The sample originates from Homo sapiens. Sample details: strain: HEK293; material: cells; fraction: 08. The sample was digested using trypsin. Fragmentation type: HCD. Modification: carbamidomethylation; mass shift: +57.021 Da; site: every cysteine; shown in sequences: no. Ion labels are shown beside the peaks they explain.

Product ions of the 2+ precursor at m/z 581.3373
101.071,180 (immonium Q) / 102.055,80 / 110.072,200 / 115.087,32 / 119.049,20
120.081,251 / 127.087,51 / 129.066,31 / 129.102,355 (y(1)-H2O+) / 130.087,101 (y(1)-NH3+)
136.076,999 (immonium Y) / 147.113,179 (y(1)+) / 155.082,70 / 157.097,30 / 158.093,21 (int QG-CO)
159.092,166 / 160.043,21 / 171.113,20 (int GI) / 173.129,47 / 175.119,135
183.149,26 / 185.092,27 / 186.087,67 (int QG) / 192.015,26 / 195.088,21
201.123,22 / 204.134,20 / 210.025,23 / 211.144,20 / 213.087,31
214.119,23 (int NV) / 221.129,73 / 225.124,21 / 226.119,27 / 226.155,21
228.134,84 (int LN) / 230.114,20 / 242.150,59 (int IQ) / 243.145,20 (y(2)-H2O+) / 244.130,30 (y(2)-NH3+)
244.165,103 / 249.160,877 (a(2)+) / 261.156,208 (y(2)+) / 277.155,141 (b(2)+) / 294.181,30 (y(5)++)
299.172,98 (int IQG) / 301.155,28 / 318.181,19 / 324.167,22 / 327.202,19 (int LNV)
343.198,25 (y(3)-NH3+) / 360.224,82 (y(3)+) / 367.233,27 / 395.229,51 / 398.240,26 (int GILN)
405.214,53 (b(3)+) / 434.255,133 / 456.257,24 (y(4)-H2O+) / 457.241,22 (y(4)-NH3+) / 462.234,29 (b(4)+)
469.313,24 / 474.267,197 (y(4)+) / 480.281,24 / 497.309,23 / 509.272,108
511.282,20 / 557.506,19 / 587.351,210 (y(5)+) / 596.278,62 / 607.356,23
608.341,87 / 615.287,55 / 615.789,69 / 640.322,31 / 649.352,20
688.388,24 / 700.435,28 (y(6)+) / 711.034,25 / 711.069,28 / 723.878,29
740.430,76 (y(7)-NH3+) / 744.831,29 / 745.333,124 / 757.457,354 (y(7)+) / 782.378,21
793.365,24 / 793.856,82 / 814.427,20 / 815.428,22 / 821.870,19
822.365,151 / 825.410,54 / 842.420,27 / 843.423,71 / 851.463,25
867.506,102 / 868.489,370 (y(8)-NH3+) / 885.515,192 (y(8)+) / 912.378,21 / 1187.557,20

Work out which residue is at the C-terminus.
Lysine, written K.

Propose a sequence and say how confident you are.
YIQGILNVNK (prob. 0.99)